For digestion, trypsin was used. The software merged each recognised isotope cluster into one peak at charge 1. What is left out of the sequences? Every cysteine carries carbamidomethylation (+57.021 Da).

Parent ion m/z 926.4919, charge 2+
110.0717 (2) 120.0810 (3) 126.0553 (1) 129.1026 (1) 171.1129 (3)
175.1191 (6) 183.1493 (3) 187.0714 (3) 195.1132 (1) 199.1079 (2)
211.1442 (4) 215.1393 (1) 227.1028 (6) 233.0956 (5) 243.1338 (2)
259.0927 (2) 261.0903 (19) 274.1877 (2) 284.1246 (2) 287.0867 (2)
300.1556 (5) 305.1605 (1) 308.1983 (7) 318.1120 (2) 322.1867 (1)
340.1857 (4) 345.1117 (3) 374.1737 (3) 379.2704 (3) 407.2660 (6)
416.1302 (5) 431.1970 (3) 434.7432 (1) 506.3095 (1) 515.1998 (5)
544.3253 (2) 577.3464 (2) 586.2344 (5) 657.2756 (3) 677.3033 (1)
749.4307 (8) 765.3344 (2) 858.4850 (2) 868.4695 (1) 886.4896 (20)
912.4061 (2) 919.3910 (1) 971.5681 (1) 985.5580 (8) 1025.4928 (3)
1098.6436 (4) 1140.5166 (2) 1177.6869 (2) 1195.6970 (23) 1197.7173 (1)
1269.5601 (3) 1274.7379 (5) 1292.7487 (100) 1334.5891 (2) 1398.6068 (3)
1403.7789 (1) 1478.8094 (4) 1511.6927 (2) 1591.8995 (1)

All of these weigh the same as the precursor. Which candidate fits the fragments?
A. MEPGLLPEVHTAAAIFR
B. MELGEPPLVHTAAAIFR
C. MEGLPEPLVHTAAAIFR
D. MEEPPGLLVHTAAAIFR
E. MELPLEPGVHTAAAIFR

Option B. Ion types: b and y; matched: 9 for A, 15 for B, 13 for C, 10 for D and 11 for E.

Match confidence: 0.99
Interpreted peaks: y1 175.12, y2 322.19, y4 506.31, y5 577.35, y7 749.43, y8 886.49, y9 985.56, y10 1098.64, y11 1195.70, y12 1292.75, y14 1478.81, y15 1591.90, b2 261.09, b3 374.17, b4 431.20, y2-NH3 305.16, y8-H2O++ 434.74, y11-H2O 1177.69, y12-H2O 1274.74, y13-H2O 1403.78, a2 233.10, int LG 171.11, int PL-CO 183.15, int GE 187.07, int PP 195.11, int EP-CO 199.11, int PL 211.14, int EL-CO 215.14, int EP 227.10, int EL 243.13, int GEP 284.12, int ELG 300.16, int PPL 308.20, int PPLV 407.27, int PPLVH 544.33, immonium H 110.07, immonium F 120.08